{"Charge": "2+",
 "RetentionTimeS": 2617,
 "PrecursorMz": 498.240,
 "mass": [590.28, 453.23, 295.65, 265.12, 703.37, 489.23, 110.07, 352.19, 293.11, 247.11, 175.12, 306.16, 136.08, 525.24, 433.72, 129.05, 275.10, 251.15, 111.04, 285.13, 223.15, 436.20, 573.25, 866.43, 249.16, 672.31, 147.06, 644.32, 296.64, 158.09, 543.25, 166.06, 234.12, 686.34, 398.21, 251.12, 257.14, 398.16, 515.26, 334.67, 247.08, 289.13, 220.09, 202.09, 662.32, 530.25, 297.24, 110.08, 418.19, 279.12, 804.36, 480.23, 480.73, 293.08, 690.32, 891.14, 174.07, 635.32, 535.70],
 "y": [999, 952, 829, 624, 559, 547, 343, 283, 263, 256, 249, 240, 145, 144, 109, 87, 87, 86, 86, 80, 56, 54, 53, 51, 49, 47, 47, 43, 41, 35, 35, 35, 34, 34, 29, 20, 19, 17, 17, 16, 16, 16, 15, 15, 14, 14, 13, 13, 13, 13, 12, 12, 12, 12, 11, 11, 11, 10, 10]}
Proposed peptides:
  EYLHFMR, firm, 99%
Mods: none
Molecular formula: C46H66N12O11S
Monoisotopic mass: 994.4695 Da
Intensity explained: 89%
Measured neutral mass: 994.465 Da
Stretches of unproven order: none
Interpreted peaks: imm(H) = 110.07, imm(Y) = 136.08, y1-NH3 = 158.09, y1 = 175.12, internal LH-CO = 223.15, internal FM-CO = 251.12, internal LH = 251.15, internal HF-CO = 257.14, a2 = 265.12, b2-H2O = 275.10, internal FM = 279.12, internal HF = 285.13, y2-NH3 = 289.13, b2 = 293.11, y4^2 = 295.65, y2 = 306.16, y5^2 = 352.19, internal LHF = 398.21, y6^2 = 433.72, y3-NH3 = 436.20, y3 = 453.23, prec-H2O^2 = 489.23, a4 = 515.26, b4-H2O = 525.24, b4 = 543.25, y4-NH3 = 573.25, y4 = 590.28, b5-H2O = 672.31, y5-NH3 = 686.34, b5 = 690.32, y5 = 703.37, y6 = 866.43

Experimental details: The sample was taken from Homo sapiens. Fragmentation by HCD.